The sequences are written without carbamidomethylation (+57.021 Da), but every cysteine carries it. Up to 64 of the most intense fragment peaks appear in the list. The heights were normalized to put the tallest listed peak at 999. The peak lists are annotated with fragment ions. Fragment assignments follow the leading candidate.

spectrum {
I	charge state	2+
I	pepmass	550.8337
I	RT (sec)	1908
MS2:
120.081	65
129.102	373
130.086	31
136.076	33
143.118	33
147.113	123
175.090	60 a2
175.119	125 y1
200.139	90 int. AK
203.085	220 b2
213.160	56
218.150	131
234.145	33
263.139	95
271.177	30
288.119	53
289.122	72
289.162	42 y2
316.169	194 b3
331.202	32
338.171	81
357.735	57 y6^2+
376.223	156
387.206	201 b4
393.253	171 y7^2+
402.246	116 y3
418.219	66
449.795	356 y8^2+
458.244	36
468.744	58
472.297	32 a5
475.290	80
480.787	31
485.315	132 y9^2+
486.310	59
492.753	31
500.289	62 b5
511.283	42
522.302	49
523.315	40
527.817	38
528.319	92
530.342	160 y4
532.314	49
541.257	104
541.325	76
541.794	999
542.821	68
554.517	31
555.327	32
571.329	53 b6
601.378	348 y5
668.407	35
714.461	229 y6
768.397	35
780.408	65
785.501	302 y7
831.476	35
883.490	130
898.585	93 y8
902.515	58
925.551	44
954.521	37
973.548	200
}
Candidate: MAIALAKINR
Confidence: firm
Mods: none
Calculated monoisotopic mass: 1099.6536 Da
Share of listed intensity explained: 43%
Backbone bonds with an ion: 9 of 9

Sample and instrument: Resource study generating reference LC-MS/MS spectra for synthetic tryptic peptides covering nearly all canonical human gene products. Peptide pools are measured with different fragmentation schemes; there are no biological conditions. Tandem mass spectra were obtained by HCD. Source: synthetic peptides.